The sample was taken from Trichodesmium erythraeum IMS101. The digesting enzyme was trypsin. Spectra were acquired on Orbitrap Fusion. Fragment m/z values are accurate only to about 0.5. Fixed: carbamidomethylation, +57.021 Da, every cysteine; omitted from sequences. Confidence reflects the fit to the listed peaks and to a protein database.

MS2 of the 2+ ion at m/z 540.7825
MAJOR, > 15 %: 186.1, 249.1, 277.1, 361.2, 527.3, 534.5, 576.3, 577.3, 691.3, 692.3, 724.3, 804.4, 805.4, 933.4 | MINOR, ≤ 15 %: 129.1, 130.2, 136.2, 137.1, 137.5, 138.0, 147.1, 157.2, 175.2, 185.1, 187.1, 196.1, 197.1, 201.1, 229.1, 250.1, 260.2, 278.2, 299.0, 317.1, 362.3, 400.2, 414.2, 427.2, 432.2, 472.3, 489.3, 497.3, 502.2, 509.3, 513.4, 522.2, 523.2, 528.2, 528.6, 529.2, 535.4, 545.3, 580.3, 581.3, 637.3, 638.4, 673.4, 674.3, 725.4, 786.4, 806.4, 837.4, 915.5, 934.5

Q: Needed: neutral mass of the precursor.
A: First m/z − 1.00728, then × 2: 1079.550 Da.

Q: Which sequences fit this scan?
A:
  FELDSQTLK: 99%

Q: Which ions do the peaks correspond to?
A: 804.4 y(7), 249.1 a(2), 576.3 y(5), 277.1 b(2), 691.3 y(6), 805.4 y(7) iso1, 933.4 y(8), 577.3 y(5) iso1, 361.2 y(3), 692.3 y(6) iso1, 915.5 y(8)-H2O, 147.1 y(1), 129.1 y(1)-H2O, 260.2 y(2), 489.3 y(4), 786.4 y(7)-H2O, 674.3 y(6)-NH3, 472.3 y(4)-NH3, 673.4 y(6)-H2O

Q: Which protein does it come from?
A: UPF0182 protein Tery_4385 (Tery_4385, Q10WK0), residues 335 to 343.